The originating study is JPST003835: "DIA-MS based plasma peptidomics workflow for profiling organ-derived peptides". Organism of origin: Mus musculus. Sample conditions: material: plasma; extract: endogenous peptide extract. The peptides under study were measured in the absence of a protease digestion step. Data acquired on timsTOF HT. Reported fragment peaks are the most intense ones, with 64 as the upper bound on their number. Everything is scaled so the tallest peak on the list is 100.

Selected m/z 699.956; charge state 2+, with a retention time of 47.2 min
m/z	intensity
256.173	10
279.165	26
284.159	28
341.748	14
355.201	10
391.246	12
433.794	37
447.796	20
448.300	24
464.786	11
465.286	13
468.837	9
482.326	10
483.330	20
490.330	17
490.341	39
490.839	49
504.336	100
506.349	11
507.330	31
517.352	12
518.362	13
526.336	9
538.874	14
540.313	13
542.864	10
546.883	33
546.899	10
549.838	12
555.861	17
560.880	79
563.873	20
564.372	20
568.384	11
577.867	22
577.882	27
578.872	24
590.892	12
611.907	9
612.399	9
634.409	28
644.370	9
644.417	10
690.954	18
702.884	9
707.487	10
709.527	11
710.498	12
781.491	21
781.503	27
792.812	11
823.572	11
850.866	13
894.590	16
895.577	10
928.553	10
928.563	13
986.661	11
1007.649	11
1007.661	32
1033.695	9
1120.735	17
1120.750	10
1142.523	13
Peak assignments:
| m/z | ion |
|---|---|
| 504.336 | b10^2 |
| 560.880 | b11^2 |
| 1007.661 | b10 |
| 284.159 | b3 |
| 634.409 | b12^2 |
| 279.165 | y2 |
| 781.491 | b8 |
| 447.796 | b9^2 |
| 690.954 | precursor-H2O^2 |
| 894.590 | b9 |
| 540.313 | b6 |
| 391.246 | b8^2 |
| 1120.750 | b11 |
Matches:
#1 SPVKGAKLILIFL | 0.98
Protein's organism: Mus musculus; Precursor neutral mass: 1397.897 Da